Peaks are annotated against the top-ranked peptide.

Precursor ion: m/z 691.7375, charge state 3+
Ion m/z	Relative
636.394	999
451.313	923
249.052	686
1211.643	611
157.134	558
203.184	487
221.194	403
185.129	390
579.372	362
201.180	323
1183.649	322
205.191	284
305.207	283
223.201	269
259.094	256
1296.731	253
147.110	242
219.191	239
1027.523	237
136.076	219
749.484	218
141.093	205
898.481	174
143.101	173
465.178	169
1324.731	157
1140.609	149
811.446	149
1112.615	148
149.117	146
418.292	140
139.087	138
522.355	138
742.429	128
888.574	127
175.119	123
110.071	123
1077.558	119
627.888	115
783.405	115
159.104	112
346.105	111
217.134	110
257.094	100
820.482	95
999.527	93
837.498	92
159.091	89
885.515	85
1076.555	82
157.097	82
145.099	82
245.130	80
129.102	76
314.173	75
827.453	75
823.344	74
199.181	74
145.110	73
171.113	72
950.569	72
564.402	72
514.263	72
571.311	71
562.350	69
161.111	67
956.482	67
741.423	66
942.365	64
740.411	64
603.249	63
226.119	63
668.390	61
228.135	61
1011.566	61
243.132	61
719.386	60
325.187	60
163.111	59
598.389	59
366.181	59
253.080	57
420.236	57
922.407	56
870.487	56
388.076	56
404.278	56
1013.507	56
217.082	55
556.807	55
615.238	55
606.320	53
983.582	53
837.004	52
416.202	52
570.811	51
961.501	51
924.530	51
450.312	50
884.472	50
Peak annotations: y1 at 451.31; y2 at 522.36; y3 at 579.37; y4 at 636.39; y5 at 749.48; y13++ at 837.00; b2 at 185.13; b3 at 314.17; b7 at 783.41; b9 at 1027.52; b9++ at 514.26; b10 at 1140.61; b10++ at 570.81; b11 at 1211.64; b11++ at 606.32; b12 at 1324.73; y3-NH3 at 562.35; a2 at 157.13; a9 at 999.53; a10 at 1112.62; a11 at 1183.65; a12 at 1296.73; int. LGG at 228.14; int. PERPFL at 740.41; b10++ M+1 at 571.31
Best candidate: ALESPERPFLAILGGAK(itraq8) [99%]
PTMs: an iTRAQ 8-plex tag on K17; Elemental formula: C88[13C]7H157N24[15N]O26; Calculated mass: 2072.1937 Da; Share of listed intensity explained: 41%; Neutral mass: 2072.191 Da; Order not fixed by the main ion series: A1-L2, P5-R7, P8-F9

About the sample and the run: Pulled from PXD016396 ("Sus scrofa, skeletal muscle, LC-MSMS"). Origin (species): Sus scrofa domesticus. The sample: run type: fraction series; strain: Duroc x Landrace x Large White crossbred; material: longissimus dorsi skeletal muscle; multiplexed diets: control (1.31% lysine), lysine deficiency (0.83% lysine), lysine rescue, pooled reference; fraction: 10. The digestion used trypsin. Peptides were fragmented with HCD and the spectra were recorded on Orbitrap Fusion.